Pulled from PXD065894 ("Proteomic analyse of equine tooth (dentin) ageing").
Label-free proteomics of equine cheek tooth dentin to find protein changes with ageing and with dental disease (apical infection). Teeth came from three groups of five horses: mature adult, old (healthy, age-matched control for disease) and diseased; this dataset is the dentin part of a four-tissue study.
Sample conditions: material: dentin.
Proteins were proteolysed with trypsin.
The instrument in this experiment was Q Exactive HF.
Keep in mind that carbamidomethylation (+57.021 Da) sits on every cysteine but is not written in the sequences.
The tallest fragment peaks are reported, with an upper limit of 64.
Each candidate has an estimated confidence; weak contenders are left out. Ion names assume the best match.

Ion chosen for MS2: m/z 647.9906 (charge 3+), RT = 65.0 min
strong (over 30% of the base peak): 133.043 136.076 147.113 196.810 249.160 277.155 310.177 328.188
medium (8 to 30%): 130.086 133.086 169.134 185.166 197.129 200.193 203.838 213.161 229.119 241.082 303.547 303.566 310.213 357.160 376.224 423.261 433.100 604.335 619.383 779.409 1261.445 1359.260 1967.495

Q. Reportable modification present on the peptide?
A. No reportable modification.

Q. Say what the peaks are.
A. y1+ 147.113, y2+ 310.177, y3+ 423.261, y5+ 619.383, y6+ 779.409, b2+ 277.155, b3+ 376.224, b5+ 604.335, y1-NH3+ 130.086, a2+ 249.160, internal PV-CO 169.134, internal LV-CO 185.166, internal PV 197.129, internal LV 213.161, internal LD 229.119, internal PVL 310.213, internal VLD 328.188, internal CPV 357.160, imm. C(cam) 133.043, imm. Y 136.076

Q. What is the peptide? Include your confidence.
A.
1. YLVLDVEESDCPVLYK (99%)

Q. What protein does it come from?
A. Histidine-rich glycoprotein (hrg, A0A915VF08), residues 71 to 86.